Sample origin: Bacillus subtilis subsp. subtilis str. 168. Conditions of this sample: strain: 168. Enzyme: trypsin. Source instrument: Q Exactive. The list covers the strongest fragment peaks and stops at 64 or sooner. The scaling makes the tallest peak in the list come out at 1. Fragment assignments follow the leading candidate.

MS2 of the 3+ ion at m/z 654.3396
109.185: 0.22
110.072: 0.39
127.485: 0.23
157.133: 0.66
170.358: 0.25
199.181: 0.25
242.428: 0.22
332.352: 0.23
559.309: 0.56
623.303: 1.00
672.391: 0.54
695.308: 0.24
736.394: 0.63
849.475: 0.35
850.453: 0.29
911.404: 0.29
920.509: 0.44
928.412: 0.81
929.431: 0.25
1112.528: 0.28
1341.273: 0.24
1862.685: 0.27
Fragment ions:
- immonium H, 110.072
- y5-CH4SO, 559.309
- y5, 623.303
- y6-CH4SO, 672.391
- y6, 736.394
- y7, 849.475
- y8, 920.509
- b8, 928.412
- b10, 1112.528
ID: FHETLNEGLAILSEM[Oxidation]IK (prob. 0.90)
Formula: C87H141N21O28S
Precursor mass error: -0.3 ppm
Matched intensity: 58%
Cleavages seen: 5 of 16
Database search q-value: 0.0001
Source protein: Alanine--tRNA ligase (alaS, O34526)
Organism: Bacillus subtilis
Observed mass: 1959.997 Da
Order not fixed by the main ion series: F1-G8, S13-K17